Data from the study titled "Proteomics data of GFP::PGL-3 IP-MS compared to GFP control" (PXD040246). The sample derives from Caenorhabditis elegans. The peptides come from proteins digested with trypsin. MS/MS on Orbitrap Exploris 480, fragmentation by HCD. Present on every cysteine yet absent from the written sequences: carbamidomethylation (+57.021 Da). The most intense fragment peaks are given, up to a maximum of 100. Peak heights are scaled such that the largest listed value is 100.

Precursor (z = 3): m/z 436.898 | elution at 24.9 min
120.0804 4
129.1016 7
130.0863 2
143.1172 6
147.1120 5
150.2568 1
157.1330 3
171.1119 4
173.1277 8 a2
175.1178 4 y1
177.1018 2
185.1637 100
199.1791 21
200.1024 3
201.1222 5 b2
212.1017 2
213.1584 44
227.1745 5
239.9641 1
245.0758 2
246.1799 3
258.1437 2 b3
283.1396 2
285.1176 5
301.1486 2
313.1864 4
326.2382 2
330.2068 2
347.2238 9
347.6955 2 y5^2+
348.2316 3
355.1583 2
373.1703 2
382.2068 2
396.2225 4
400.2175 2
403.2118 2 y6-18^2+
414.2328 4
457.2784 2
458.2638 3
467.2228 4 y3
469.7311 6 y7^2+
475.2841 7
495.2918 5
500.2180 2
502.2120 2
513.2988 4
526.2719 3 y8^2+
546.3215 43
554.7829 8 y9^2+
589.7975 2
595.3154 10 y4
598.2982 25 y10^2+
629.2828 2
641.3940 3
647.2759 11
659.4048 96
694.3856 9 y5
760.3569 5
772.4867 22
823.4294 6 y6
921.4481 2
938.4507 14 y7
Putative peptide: ISGIDEVKYER
Assignment confidence: 99%
PTMs: none; Molecular formula: C57H93N15O20; Theoretical neutral mass: 1307.6721 Da; Bond coverage: 9 of 10; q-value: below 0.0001; Neutral mass: 1307.672 Da; Residues whose order the peaks leave open: Y9-E10